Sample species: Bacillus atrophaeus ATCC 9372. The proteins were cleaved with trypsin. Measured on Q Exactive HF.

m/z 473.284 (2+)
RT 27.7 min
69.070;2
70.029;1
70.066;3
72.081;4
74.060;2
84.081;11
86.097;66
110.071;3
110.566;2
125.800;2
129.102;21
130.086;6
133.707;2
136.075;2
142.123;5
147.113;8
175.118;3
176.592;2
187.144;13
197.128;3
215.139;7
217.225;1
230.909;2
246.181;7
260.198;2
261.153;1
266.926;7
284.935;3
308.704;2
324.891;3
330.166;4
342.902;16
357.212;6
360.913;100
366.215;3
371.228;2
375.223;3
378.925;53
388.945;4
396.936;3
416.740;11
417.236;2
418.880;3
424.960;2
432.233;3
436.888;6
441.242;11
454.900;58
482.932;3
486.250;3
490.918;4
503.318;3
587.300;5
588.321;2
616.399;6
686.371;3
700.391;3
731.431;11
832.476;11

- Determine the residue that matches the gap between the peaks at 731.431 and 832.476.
  The difference is 101.045, which corresponds to threonine (T), residue mass 101.048.

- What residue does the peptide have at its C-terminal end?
  K = lysine.

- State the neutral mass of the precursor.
  By the relation M = (m/z − 1.00728) × 2, M is 944.553 Da.

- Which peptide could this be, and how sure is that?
  ITDLKEVK
Probability: 99%
Other contenders: n/a

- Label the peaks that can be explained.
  {"y1": 147.113, "y2": 246.181, "y3": 375.223, "y4": 503.318, "y5": 616.399, "y5^2": 308.704, "y6": 731.431, "y6^2": 366.215, "y7": 832.476, "y7^2": 416.740, "b2": 215.139, "b3": 330.166, "b6": 700.391, "y1-18": 129.102, "y1-17": 130.086, "y3-18": 357.212, "b2-18": 197.128, "a2": 187.144, "int(LKE)": 371.228, "immonium V": 72.081, "immonium T": 74.060, "immonium K-17": 84.081, "immonium L/I": 86.097}

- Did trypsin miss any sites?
  Missed sites: 1, after K5.

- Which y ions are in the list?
  y1, y2, y3, y4, y5, y6 and y7.